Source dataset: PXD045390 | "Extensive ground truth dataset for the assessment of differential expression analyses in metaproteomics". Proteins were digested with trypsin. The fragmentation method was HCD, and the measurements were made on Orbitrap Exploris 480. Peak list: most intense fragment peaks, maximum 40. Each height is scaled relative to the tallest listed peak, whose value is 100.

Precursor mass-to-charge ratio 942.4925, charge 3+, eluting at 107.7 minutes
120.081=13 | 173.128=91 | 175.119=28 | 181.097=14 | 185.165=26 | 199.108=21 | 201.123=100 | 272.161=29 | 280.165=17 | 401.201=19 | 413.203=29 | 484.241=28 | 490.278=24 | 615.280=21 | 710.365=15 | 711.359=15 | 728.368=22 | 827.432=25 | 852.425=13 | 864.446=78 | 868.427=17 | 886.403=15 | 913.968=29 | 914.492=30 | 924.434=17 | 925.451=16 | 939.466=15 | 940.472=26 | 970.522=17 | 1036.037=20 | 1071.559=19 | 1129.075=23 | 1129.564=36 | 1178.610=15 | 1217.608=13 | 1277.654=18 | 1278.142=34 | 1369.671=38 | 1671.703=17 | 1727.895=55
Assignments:
1217.61 y11+
1727.90 y17+
864.45 y17++
913.97 y18++ +V
970.52 y19++ +I
1036.04 y20++ +M
1071.56 y21++ +A
1129.08 y22++ +D
1178.61 y23++ +V
1277.65 y25++ +PT
201.12 b2+ +TV
272.16 b3+ +A
868.43 b9-H2O+
173.13 a2+
181.10 internal PT-H2O
199.11 internal PT
413.20 internal PTVD
484.24 internal PTVDA
615.28 internal PTVDAM
Best candidate: TVAPTVDAMIVPGSGLVKEQAEAEGLDK 90%
Modified residues: none | Monoisotopic mass: 2824.4528 Da | Precursor error: +1.0 ppm | Explained intensity: 58% | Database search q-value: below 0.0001 | Observed mass: 2824.456 Da
Probable co-eluting peptide: SIEAISDQVASAGYPFAR/2 at m/z 941.47, with y1+ 175.12, b4+ 401.20, y4+ 490.28, y6+ 710.37, y9+ 939.47